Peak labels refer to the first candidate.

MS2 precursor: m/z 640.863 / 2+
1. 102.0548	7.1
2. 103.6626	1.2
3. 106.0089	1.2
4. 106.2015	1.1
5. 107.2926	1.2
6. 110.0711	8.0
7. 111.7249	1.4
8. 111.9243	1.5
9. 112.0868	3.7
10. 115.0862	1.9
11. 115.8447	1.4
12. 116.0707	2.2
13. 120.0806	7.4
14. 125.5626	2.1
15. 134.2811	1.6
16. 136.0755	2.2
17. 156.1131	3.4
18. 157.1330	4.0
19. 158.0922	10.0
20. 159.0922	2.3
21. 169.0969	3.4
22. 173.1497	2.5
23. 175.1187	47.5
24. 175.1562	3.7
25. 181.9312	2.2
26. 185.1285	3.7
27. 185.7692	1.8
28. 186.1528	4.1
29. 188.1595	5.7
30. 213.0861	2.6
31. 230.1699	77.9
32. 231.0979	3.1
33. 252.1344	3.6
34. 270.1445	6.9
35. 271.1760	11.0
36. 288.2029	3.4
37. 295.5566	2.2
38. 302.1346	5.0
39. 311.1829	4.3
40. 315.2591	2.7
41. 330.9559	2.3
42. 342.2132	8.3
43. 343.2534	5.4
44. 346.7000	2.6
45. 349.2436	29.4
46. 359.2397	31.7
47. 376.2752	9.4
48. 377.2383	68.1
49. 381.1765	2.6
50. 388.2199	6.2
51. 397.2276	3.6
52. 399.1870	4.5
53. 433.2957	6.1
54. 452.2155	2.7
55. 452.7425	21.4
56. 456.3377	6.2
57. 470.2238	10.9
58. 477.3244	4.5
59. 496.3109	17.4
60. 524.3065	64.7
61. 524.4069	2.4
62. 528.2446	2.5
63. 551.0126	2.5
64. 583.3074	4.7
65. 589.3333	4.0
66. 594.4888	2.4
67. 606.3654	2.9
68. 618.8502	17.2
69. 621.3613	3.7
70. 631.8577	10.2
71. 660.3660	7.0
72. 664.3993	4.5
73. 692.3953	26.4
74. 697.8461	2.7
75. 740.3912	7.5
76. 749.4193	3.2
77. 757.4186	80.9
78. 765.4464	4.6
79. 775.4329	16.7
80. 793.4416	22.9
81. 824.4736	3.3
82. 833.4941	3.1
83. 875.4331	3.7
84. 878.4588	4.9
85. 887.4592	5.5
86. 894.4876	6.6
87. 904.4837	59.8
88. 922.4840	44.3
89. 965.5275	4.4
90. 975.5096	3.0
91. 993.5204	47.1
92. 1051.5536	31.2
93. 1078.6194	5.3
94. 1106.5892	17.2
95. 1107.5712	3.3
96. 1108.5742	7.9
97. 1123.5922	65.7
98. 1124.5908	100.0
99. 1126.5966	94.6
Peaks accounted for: 175.12: y1 +R | 288.20: y2 +L | 359.24: y3 +A | 589.33: y5 +TE | 660.37: y6 +A | 757.42: y7 +P | 904.48: y8 +F | 452.74: y8²⁺ | 377.24: b1 +(+229.16)-F | 524.31: b2 +F | 621.36: b3 +P | 692.40: b4 +A | 793.44: b5 +T | 922.48: b6 +E | 993.52: b7 +A | 158.09: y1-NH3 | 271.18: y2-NH3 | 342.21: y3-NH3 | 740.39: y7-NH3 | 887.46: y8-NH3 | 775.43: b5-H2O | 975.51: b7-H2O | 349.24: a1 | 496.31: a2 | 664.40: a4 | 765.45: a5 | 894.49: a6 | 965.53: a7 | 631.86: p-H2O²⁺ | 157.13: int(AL-CO) | 169.10: int(PA) | 185.13: int(AL) | 213.09: int(TE-H2O) | 231.10: int(TE) | 252.13: int(PAT-H2O) | 270.14: int(PAT) | 302.13: int(ATE) | 399.19: int(PATE) | 470.22: int(PATEA) | 583.31: int(PATEAL) | 102.05: E immonium | 112.09: R-NH3 immonium | 120.08: F immonium | 230.17: tag ion
Suggested sequence: (+229.16)-FFPATEALR (confident)
Elemental formula: C58[13C]4H94N13[15N]O15
Monoisotopic mass: 1279.7128 Da
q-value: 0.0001
Source protein: Trans-1,2-dihydrobenzene-1,2-diol dehydrogenase (BAX, A0ABI7Y9R1)
Species: Felis catus
Precursor neutral mass: 1279.711 Da
Order taken from the database: none

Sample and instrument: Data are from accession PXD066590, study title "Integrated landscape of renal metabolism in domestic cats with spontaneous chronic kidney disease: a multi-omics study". The specimen is from Felis catus. Experimental condition: material: kidney medulla. The digestion used trypsin. The instrument used was Orbitrap Fusion Lumos.